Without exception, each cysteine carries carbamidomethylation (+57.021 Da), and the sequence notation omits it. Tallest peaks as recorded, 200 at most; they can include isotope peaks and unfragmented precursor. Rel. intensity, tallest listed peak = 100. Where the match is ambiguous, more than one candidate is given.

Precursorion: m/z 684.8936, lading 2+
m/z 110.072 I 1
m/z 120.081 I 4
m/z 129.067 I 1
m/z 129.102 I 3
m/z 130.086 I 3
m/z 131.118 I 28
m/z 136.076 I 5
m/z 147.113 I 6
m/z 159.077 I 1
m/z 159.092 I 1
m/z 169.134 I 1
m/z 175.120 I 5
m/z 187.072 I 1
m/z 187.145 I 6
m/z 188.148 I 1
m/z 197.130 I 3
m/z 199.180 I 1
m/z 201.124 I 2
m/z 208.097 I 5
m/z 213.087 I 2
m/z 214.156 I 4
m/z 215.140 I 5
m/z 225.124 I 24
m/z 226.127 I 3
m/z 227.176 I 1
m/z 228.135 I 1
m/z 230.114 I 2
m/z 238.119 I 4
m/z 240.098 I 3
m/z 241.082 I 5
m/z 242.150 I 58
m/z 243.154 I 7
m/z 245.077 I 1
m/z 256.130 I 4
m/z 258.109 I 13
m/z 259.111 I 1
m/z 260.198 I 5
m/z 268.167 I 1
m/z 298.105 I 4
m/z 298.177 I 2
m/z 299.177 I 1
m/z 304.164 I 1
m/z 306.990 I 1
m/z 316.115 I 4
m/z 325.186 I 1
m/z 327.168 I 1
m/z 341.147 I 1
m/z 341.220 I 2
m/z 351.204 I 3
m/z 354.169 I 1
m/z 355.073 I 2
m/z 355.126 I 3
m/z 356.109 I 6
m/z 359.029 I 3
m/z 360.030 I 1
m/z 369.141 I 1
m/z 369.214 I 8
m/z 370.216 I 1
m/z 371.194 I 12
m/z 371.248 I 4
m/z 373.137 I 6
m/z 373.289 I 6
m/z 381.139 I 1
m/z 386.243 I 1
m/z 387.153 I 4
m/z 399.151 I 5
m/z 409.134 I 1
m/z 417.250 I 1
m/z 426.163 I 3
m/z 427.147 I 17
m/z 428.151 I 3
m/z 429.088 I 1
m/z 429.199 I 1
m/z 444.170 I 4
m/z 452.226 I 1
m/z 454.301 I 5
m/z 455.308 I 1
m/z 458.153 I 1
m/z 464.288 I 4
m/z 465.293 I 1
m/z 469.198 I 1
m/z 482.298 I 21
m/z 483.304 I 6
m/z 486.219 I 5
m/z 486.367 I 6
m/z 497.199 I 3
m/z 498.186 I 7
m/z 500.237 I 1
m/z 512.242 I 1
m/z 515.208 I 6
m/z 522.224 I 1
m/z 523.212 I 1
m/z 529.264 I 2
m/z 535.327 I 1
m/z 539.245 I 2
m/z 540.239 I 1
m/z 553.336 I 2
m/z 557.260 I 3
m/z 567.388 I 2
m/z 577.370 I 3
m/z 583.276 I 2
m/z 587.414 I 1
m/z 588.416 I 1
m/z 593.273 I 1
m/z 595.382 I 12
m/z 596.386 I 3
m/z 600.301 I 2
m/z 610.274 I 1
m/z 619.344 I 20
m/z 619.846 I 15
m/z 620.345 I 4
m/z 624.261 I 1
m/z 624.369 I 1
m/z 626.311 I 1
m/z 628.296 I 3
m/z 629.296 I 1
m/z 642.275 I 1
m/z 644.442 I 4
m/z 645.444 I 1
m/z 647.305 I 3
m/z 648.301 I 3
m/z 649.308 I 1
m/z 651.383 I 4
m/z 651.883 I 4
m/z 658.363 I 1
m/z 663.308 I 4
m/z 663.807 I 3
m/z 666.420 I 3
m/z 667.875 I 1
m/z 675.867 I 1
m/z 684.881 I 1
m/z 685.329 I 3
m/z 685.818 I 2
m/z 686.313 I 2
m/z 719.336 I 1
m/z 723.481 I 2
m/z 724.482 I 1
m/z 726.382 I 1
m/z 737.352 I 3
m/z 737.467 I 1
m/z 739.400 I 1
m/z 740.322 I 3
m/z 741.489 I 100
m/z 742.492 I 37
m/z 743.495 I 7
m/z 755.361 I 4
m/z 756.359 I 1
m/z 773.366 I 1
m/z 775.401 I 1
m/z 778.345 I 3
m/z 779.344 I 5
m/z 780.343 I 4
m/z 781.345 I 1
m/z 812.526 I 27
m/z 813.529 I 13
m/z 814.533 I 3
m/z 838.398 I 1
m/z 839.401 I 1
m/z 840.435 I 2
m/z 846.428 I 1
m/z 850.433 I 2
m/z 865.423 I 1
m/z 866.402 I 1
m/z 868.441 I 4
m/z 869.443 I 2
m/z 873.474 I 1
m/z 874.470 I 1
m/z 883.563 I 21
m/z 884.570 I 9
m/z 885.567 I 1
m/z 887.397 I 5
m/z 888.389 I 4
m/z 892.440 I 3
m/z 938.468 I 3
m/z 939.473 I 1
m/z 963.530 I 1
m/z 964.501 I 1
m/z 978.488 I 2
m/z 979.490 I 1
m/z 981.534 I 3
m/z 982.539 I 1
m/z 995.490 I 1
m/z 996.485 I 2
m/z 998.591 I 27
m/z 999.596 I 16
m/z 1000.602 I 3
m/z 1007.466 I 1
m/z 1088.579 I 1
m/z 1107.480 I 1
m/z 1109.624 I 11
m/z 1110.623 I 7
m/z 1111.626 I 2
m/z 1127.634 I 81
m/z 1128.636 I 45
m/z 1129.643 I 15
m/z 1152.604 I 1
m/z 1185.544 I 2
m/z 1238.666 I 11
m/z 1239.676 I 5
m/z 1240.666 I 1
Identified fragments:
741.489	y7+
1127.634	y11+
242.150	b2+
1128.636	y11+ isotope
742.492	y7+ isotope
812.526	y8+
998.591	y10+
225.124	b2-NH3+
482.298	int PGTLL
883.563	y9+
619.344	y12-H2O++
999.596	y10+ isotope
619.846	y12-H2O++ isotope
1129.643	y11+ 2nd isotope
258.109	int QE
813.529	y8+ isotope
595.382	int PGTLLI
371.194	b3+
1238.666	y12-NH3+
1109.624	y11-H2O+
884.570	y9+ isotope
369.214	int PGTL
243.154	b2+ isotope
743.495	y7+ 2nd isotope
1110.623	y11-H2O+ isotope
373.137	int QED
147.113	y1+
187.145	int TL-CO
486.367	y4+
483.304	int PGTLL isotope
1239.676	y12-NH3+ isotope
260.198	y2+
486.219	b4+
215.140	int TL
316.115	int EDA
371.248	y7++
644.442	y6+
214.156	a2+
620.345	y12-H2O++ 2nd isotope
387.153	int EDAA
256.130	int PGT
444.170	int QEDA
298.105	int EDA-H2O
238.119	int PGT-H2O
1000.602	y10+ 2nd isotope
557.260	b5+
130.086	y1-NH3+
355.126	int QED-H2O
596.386	int PGTLLI isotope
129.102	y1-H2O+
226.127	b2-NH3+ isotope
240.098	int QE-H2O
814.533	y8+ 2nd isotope
628.296	b6+
197.130	int TL-H2O
1111.626	y11-H2O+ 2nd isotope
600.301	a6+
723.481	y7-H2O+
978.488	b10-H2O+
230.114	int QE-CO
529.264	a5+
539.245	b5-H2O+
259.111	int QE isotope
629.296	b6+ isotope
188.148	int TL-CO isotope
587.414	y5+
354.169	b3-NH3+
370.216	int PGTL isotope
469.198	b4-NH3+
227.176	int LL
199.180	int LL-CO
885.567	y9+ 2nd isotope
245.077	int ED
187.072	int DA
979.490	b10-H2O+ isotope
645.444	y6+ isotope
588.416	y5+ isotope
327.168	int APGT
159.077	int GT
724.482	y7-H2O+ isotope
Suggested sequence: IQEDAAPGTLLIK
Match probability: 0.99
Modifications: none; Calculated monoisotopic mass: 1367.7660 Da; Cleavages seen: 10 of 12; Source protein: Protocadherin-12 (PCDH12, Q9NPG4); Protein positions: 253-265; Residues the ladder does not order: I1-Q2

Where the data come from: Species of origin: Homo sapiens. Fragmentation method: HCD.